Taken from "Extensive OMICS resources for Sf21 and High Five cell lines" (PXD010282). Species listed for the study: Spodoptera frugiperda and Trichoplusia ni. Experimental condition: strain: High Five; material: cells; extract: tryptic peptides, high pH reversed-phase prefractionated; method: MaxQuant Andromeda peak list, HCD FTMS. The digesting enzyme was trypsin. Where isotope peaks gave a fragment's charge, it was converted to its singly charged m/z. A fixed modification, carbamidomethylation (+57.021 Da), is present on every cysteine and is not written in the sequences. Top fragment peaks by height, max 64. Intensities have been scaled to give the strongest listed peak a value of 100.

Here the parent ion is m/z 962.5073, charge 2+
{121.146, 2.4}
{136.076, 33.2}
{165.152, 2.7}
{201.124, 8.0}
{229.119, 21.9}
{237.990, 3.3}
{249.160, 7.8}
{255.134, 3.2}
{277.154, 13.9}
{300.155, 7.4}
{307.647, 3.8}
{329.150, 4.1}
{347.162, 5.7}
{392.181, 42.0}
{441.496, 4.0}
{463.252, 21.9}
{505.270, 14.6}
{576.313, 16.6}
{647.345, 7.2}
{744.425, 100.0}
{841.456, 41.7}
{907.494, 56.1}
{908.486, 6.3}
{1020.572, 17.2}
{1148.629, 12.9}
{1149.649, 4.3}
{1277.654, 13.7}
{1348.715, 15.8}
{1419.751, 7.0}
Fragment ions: y7 at 744.43, y8 at 907.49, b3 at 392.18, immonium Y at 136.08, y4 at 463.25, b2 at 229.12, y9 at 1020.57, b5 at 576.31, y12 at 1348.72, b4 at 505.27, int LY at 277.15, b11 at 1277.65, y10 at 1148.63, a2 at 201.12, int LY-CO at 249.16, b6 at 647.35, y13 at 1419.75
Sequences that fit:
1) DLYLAAEQIYPAINTTK | 99%
PTMs: none
Formula: C88H138N20O28
Monoisotopic mass: 1922.9989 Da
Mass error: +0.6 ppm
Explained intensity: 82%
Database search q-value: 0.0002
Protein match: Arrestin red cell isoform X1 (LOC113502027, A0A7E5WER2)
Position in protein: 85-101
Order taken from the database: D1-L2, A12-I13, N14-K17